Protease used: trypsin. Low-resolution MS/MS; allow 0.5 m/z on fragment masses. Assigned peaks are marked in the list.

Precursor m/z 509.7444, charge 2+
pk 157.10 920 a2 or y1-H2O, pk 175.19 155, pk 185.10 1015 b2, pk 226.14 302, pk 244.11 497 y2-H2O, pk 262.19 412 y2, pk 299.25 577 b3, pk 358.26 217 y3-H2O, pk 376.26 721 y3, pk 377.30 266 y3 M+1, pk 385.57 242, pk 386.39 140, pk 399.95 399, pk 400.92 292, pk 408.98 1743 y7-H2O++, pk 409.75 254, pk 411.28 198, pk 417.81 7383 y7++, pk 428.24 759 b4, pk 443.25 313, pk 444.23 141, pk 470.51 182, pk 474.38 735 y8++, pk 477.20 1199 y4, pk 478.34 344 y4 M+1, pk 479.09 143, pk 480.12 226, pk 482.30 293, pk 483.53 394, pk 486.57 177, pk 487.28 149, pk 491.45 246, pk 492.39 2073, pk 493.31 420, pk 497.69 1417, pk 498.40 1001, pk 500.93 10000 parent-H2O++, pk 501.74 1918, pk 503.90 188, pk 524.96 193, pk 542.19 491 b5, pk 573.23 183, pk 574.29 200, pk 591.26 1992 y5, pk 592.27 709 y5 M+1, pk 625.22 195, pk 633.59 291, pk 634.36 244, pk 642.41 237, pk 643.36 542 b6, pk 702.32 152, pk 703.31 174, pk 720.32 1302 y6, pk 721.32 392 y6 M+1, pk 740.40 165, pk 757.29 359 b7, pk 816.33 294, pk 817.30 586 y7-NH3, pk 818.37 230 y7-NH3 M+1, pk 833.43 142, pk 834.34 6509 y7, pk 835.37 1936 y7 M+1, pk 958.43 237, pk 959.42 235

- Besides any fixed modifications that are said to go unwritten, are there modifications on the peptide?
  No reportable modification.

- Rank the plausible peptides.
  AINENTNSR (90%)

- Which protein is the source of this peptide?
  GOLD domain-containing protein (A0A8W8K184), residues 162 to 170; it is shared, with other genes numbering 1.

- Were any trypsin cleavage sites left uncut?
  Missed cleavages: none.

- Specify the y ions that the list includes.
  y2, y3, y4, y5, y6, y7 and y8.